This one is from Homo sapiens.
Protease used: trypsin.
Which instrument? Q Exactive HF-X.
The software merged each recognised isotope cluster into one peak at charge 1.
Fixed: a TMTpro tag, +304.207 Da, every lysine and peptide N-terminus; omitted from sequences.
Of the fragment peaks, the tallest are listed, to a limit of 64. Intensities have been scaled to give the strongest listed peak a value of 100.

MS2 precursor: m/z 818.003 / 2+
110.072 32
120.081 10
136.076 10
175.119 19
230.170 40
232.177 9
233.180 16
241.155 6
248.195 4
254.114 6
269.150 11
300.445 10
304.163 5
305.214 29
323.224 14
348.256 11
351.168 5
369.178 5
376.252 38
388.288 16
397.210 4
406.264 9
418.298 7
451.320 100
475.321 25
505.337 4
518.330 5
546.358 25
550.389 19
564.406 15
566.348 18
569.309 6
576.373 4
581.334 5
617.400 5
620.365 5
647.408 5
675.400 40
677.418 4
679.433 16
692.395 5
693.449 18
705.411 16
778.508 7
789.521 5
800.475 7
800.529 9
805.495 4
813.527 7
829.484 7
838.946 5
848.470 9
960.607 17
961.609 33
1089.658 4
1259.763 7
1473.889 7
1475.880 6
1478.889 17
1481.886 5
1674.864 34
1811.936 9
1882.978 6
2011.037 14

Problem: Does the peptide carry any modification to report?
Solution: Yes, it bears deamidation on Q8.

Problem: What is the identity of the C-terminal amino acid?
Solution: Lysine, symbol K.

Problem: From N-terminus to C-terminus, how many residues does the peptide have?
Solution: It has 10 residues.

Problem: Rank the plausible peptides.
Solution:
1. AVAEPGIQ(deam)LK (99%)

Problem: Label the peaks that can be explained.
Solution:
* 305.214 = whole tag
* 348.256 = a1
* 376.252 = b1
* 397.210 = internal VAEP
* 451.320 = y1
* 475.321 = b2
* 546.358 = b3
* 564.406 = y2
* 647.408 = a4
* 675.400 = b4
* 693.449 = y3
* 829.484 = b6
* 960.607 = y6
* 1089.658 = y7
* 1259.763 = y9

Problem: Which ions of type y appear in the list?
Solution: y1, y2, y3, y6, y7 and y9.

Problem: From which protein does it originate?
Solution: Cartilage oligomeric matrix protein (COMP, P49747), residues 629 to 638 (shared; other genes: 1).